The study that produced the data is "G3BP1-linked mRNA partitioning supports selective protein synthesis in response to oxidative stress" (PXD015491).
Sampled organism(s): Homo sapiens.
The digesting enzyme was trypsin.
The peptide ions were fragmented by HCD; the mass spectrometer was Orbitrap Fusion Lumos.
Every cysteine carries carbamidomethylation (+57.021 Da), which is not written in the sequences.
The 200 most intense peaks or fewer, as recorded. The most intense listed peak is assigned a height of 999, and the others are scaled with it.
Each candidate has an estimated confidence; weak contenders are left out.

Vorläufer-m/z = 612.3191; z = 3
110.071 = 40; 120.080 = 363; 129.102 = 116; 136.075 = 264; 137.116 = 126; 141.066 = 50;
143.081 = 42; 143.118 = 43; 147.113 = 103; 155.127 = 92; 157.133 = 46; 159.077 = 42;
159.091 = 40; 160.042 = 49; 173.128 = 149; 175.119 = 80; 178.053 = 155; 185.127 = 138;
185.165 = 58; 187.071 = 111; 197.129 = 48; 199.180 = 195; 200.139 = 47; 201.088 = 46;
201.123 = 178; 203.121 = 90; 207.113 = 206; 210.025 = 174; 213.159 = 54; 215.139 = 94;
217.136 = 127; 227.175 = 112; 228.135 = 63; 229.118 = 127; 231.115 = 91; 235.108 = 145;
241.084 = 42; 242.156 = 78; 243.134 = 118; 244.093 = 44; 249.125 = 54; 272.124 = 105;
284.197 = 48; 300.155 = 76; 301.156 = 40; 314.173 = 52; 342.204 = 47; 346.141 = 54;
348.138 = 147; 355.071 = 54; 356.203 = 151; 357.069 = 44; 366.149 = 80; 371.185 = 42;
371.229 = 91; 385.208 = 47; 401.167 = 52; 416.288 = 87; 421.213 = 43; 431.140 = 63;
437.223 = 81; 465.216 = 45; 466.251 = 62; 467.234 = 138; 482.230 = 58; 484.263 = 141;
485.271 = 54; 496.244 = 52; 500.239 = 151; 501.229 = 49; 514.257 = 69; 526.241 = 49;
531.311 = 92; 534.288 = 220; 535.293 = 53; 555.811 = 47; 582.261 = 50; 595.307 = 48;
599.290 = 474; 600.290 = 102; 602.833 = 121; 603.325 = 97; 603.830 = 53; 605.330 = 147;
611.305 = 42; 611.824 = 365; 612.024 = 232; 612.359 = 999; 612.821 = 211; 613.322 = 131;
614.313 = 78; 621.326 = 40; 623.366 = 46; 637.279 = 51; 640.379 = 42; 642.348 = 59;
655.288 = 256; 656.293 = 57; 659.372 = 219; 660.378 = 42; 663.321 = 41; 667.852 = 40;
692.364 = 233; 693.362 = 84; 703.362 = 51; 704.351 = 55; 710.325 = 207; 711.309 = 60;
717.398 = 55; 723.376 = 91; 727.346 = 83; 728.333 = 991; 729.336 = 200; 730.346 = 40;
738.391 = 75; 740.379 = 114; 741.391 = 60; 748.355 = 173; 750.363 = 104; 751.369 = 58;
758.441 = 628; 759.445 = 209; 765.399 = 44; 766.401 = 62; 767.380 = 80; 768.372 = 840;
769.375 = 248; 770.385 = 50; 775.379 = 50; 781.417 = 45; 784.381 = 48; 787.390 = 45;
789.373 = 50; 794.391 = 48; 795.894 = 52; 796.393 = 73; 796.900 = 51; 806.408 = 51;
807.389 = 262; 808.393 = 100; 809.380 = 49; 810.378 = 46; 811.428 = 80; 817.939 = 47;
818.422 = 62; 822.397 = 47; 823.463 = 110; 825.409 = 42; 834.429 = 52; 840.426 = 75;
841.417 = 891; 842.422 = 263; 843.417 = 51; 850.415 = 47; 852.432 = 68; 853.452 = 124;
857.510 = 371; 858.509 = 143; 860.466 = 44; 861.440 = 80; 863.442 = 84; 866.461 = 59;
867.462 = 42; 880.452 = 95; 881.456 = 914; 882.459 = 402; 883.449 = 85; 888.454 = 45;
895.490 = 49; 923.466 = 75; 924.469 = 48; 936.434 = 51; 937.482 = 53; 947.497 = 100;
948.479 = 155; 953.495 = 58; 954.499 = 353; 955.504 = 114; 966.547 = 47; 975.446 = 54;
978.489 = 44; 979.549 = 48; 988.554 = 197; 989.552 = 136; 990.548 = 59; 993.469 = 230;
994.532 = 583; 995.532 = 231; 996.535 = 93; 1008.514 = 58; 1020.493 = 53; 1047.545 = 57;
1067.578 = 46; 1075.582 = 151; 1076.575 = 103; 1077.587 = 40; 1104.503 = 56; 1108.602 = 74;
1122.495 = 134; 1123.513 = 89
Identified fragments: 155.13 [y1], 356.20 [y3], 484.26 [y4], 599.29 [y5], 728.33 [y6], 841.42 [y7], 421.21 [y7²⁺], 954.50 [y8], 1067.58 [y9], 526.24 [b4], 655.29 [b5], 768.37 [b6], 881.46 [b7], 994.53 [b8], 740.38 [b12²⁺], 137.12 [y1-H2O], 466.25 [y4-H2O], 467.23 [y4-NH3], 582.26 [y5-NH3], 710.33 [y6-H2O], 711.31 [y6-NH3], 937.48 [y8-NH3], 637.28 [b5-H2O], 750.36 [b6-H2O], 863.44 [b7-H2O], 966.55 [a8], 199.18 [int(IL-CO)], 215.14 [int(EI-CO)], 227.18 [int(IL)], 243.13 [int(EI)], 244.09 [int(DQ)], 485.27 [y4 isotope], 600.29 [y5 isotope], 656.29 [b5 isotope], 729.34 [y6 isotope], 730.35 [y6 2nd isotope], 751.37 [b6-H2O isotope], 769.38 [b6 isotope], 770.39 [b6 2nd isotope], 842.42 [y7 isotope], 882.46 [b7 isotope], 955.50 [y8 isotope], 995.53 [b8 isotope], 996.54 [b8 2nd isotope]
Putative IDs: {"K[Label:13C(6)15N(2)]MEEEILLLEDQNSK[Label:13C(6)15N(2)]": "almost certain"}
Elemental formula: C65[13C]12H131N15[15N]4O29S
Calculated monoisotopic mass: 1833.9365 Da
Share of listed intensity explained: 38%
Backbone bonds with an ion: 10 of 14
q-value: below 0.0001